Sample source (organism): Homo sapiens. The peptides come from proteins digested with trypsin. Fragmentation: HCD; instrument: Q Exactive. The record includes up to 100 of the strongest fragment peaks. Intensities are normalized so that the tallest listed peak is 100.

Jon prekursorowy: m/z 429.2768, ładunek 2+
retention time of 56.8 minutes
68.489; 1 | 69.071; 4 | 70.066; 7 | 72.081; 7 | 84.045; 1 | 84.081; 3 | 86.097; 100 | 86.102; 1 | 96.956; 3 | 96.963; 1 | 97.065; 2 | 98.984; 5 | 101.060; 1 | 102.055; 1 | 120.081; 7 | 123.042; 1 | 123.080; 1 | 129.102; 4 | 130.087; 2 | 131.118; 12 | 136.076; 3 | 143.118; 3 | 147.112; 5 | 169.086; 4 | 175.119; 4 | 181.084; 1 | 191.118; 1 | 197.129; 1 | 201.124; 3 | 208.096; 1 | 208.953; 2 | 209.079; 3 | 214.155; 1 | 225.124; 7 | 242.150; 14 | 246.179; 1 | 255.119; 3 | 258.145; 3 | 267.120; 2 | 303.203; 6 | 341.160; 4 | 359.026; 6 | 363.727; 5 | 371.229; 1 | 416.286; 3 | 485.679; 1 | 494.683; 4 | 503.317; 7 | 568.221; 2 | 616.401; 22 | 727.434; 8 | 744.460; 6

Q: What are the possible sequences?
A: IQLSIGVK (99%)

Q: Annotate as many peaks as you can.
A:
- imm(V), 72.08
- imm(Q-NH3), 84.05
- imm(K-NH3), 84.08
- imm(L/I), 86.10
- y1-H2O, 129.10
- y1-NH3, 130.09
- y1, 147.11
- int LS, 201.12
- a2, 214.16
- b2-NH3, 225.12
- b2, 242.15
- y2, 246.18
- int SIG, 258.15
- y3, 303.20
- y7-H2O 2+, 363.73
- int LSIG, 371.23
- y4, 416.29
- y5, 503.32
- y6, 616.40
- y7-NH3, 727.43
- y7, 744.46

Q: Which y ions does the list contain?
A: y1, y2, y3, y4, y5, y6 and y7.